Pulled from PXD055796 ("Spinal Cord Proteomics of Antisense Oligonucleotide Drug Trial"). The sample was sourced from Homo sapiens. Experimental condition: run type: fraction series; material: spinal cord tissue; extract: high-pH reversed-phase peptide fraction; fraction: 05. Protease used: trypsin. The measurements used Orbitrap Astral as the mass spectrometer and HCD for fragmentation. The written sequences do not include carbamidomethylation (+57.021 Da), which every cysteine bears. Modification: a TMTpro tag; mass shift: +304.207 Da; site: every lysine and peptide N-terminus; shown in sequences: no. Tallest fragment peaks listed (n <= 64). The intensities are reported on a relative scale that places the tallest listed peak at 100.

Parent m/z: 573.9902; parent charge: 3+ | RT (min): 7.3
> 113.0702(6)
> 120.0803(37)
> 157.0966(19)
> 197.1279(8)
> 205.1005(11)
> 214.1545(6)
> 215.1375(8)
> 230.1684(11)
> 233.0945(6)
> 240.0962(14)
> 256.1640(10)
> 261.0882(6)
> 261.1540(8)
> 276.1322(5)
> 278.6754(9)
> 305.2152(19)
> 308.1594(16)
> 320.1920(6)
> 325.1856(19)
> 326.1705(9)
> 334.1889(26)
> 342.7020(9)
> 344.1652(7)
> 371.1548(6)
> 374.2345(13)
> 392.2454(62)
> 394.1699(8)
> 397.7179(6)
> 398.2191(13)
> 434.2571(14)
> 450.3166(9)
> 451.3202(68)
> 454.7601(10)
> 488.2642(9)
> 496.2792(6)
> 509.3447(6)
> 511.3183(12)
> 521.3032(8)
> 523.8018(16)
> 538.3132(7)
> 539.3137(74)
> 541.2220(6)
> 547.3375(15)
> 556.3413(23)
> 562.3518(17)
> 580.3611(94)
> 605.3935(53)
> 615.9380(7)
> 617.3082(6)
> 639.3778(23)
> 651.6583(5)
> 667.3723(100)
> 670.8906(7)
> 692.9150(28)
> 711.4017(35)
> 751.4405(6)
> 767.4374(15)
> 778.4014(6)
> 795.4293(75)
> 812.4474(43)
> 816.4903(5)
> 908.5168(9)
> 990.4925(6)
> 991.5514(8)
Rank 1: SFQQLTMEK
Probability: 99%
Elemental formula: C64[13C]14H128N14[15N]4O22S | Theoretical neutral mass: 1718.9522 Da | Precursor error: -2.0 ppm | Share of listed intensity explained: 64% | Organism: Homo sapiens | Observed mass: 1718.949 Da | Order taken from the database: none
Peak identities:
451.3202  y1
580.3611  y2
711.4017  y3
812.4474  y4
392.2454  b1
539.3137  b2
667.3723  b3
795.4293  b4
908.5168  b5
562.3518  y2-H2O
398.2191  y4-NH3^2+
454.7601  y5-NH3^2+
521.3032  b2-H2O
778.4014  b4-NH3
991.5514  b6-H2O
511.3183  a2
639.3778  a3
767.4374  a4
197.1279  internal-LT-H2O
205.1005  internal-TM-CO
215.1375  internal-LT
233.0945  internal-TM
261.0882  internal-ME
276.1322  internal-FQ
120.0803  immonium F
305.2152  intact tag